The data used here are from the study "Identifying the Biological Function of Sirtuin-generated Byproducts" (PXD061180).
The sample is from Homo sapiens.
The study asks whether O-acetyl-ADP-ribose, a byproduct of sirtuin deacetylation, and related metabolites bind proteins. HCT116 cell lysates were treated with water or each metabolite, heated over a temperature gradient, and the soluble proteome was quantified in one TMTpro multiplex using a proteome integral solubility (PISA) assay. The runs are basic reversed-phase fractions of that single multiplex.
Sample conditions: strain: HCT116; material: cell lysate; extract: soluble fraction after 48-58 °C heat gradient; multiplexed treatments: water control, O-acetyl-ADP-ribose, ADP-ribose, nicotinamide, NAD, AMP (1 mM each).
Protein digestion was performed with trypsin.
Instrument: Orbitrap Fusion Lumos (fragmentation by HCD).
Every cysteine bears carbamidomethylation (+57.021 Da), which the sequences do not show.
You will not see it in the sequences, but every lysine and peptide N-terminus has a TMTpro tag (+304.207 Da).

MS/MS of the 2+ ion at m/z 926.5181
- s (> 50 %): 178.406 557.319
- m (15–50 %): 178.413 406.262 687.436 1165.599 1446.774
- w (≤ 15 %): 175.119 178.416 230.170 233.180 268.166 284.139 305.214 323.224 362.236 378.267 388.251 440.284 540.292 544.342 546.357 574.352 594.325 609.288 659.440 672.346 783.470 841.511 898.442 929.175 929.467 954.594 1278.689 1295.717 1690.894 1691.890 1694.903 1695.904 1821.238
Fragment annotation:
175.119	y1+
557.319	y4+
672.346	y5+
898.442	y7+
1165.599	y10+
1278.689	y11+
1446.774	y13+
406.262	b1+
574.352	b3+
687.436	b4+
841.511	b6+
954.594	b7+
1295.717	b10+
540.292	y4-NH3+
378.267	a1+
546.357	a3+
659.440	a4+
268.166	int(LPG)
284.139	int(PW)
609.288	int(PGLPED)
305.214	tag ion
Proposed sequence: TPALPGLPEDPWVR [secure, 99%]
PTMs: only the fixed ones
Molecular formula: C80[13C]7H135N19[15N]2O23
Precursor error: +0.1 ppm
Bonds covered: 8 of 13
Precursor neutral mass: 1851.022 Da
Order not fixed by the main ion series: P2-A3, P5-G6, P8-E9, P11-V13